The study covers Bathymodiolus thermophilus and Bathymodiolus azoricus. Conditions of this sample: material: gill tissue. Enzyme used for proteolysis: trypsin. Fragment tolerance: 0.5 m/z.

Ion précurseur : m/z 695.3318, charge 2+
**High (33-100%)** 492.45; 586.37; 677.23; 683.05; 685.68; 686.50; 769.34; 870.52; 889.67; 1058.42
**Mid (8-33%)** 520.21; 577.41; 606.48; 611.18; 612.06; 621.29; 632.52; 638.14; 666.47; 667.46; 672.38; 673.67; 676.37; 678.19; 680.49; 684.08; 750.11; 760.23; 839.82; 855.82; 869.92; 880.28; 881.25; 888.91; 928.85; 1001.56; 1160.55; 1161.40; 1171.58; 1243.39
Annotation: 492.45 [y4], 520.21 [b5], 586.37 [y10^2], 606.48 [y5], 621.29 [b6], 769.34 [y6], 870.52 [y7], 880.28 [b8-H2O], 1001.56 [y8], 1058.42 [y9], 1171.58 [y10], 1243.39 [b11]
Proposed peptides:
  SMIGMTYNPFTK [confident, 99%]
Calculated monoisotopic mass: 1388.6468 Da
Backbone bonds with an ion: 8 of 11
Precursor neutral mass: 1388.649 Da